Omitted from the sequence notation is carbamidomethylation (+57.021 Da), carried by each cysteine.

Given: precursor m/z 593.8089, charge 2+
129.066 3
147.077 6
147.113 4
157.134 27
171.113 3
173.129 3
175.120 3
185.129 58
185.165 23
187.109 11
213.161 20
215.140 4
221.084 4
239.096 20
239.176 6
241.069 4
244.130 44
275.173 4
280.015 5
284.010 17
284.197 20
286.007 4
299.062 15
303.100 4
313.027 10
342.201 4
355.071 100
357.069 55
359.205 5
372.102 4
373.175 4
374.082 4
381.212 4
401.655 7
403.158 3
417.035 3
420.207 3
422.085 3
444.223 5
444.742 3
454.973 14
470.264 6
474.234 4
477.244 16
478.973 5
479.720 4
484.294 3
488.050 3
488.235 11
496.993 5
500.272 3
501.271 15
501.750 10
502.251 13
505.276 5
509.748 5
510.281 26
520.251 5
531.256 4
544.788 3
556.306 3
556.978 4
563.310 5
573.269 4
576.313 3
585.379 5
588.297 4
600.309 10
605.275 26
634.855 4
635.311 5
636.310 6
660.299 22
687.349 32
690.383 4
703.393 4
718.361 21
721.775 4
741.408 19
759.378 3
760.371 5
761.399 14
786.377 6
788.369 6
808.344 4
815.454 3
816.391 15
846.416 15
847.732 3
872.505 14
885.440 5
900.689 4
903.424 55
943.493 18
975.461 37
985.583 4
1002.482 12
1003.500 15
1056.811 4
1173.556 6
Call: ALVSEWKEPQ
Estimated confidence: firm
Modified residues: none
Explained intensity: 30%
Bond coverage: 8 of 9
Protein: DNA damage-binding protein 1 (DDB1, Q16531)
Ions assigned: 147.077 -> y1 +Q, 244.130 -> y2 +P, 373.175 -> y3 +E, 501.271 -> y4 +K, 687.349 -> y5 +W, 816.391 -> y6 +E, 903.424 -> y7 +S, 501.750 -> y8^2 +V, 185.129 -> b2 +AL, 284.197 -> b3 +V, 500.272 -> b5 +SE, 943.493 -> b8 +WKE, 129.066 -> y1-H2O, 157.134 -> a2, 444.223 -> int. EWK, 531.256 -> int. SEWK, 573.269 -> int. EWKE, 502.251 -> y8^2 isotope

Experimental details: The sample is from Homo sapiens. The fragments were produced by HCD.